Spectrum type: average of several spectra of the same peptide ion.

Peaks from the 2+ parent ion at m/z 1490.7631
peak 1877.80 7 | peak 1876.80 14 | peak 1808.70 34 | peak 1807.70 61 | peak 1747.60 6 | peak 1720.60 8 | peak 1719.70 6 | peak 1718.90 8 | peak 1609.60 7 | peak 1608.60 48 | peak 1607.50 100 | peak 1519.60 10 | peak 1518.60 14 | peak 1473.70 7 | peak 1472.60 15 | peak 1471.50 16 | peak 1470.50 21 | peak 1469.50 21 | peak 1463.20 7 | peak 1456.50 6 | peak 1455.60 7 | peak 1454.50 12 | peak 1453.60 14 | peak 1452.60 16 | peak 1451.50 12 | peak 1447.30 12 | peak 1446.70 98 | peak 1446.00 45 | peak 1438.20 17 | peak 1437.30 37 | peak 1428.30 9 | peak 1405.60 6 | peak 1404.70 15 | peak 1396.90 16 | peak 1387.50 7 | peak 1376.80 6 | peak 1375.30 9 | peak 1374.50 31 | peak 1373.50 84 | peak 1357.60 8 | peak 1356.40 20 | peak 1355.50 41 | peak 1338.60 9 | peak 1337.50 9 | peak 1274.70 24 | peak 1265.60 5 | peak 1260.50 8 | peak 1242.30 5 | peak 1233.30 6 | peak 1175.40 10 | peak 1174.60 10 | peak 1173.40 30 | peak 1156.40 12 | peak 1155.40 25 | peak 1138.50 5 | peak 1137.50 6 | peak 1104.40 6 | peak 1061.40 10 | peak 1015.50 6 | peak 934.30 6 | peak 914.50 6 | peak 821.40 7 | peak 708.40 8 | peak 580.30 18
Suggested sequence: EEGTSLSLENLSLNPYEGLLLQFPFVA (0.90)
PTMs: none; Molecular formula: C137H210N30O44; Theoretical neutral mass: 2979.5117 Da; Explained intensity: 52%; Cleavages seen: 9 of 26; Protein match: Amino acid transporter heavy chain SLC3A2 (Slc3a2, Q794F9); Position in protein: 501-527; Organism: Rattus norvegicus; Residues whose order the peaks leave open: E1-L11, N14-Y16, G18-L19, F23-A27
Peak assignments:
peak 1877.80 7 [b17 isotope] | peak 1876.80 14 [b17] | peak 1808.70 34 [y16 isotope] | peak 1807.70 61 [y16] | peak 1747.60 6 [b16] | peak 1720.60 8 [y15] | peak 1719.70 6 [n/a] | peak 1718.90 8 [n/a] | peak 1609.60 7 [n/a] | peak 1608.60 48 [y14 isotope] | peak 1607.50 100 [y14] | peak 1519.60 10 [n/a] | peak 1518.60 14 [n/a] | peak 1473.70 7 [n/a] | peak 1472.60 15 [n/a] | peak 1471.50 16 [n/a] | peak 1470.50 21 [n/a] | peak 1469.50 21 [b14-H2O] | peak 1463.20 7 [n/a] | peak 1456.50 6 [n/a] | peak 1455.60 7 [n/a] | peak 1454.50 12 [n/a] | peak 1453.60 14 [n/a] | peak 1452.60 16 [n/a] | peak 1451.50 12 [n/a] | peak 1447.30 12 [n/a] | peak 1446.70 98 [n/a] | peak 1446.00 45 [n/a] | peak 1438.20 17 [n/a] | peak 1437.30 37 [n/a] | peak 1428.30 9 [n/a] | peak 1405.60 6 [n/a] | peak 1404.70 15 [n/a] | peak 1396.90 16 [n/a] | peak 1387.50 7 [n/a] | peak 1376.80 6 [n/a] | peak 1375.30 9 [n/a] | peak 1374.50 31 [b13 isotope] | peak 1373.50 84 [b13] | peak 1357.60 8 [n/a] | peak 1356.40 20 [b13-H2O isotope] | peak 1355.50 41 [b13-H2O] | peak 1338.60 9 [n/a] | peak 1337.50 9 [n/a] | peak 1274.70 24 [n/a] | peak 1265.60 5 [n/a] | peak 1260.50 8 [b12] | peak 1242.30 5 [b12-H2O] | peak 1233.30 6 [y11] | peak 1175.40 10 [n/a] | peak 1174.60 10 [b11 isotope] | peak 1173.40 30 [b11] | peak 1156.40 12 [n/a] | peak 1155.40 25 [b11-H2O] | peak 1138.50 5 [n/a] | peak 1137.50 6 [n/a] | peak 1104.40 6 [y10] | peak 1061.40 10 [n/a] | peak 1015.50 6 [n/a] | peak 934.30 6 [y8] | peak 914.50 6 [n/a] | peak 821.40 7 [y7] | peak 708.40 8 [y6] | peak 580.30 18 [y5]

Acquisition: The sample is from Rattus norvegicus. Spectra were acquired by CID fragmentation. Fragment masses are of low resolution, good to about 0.5 m/z.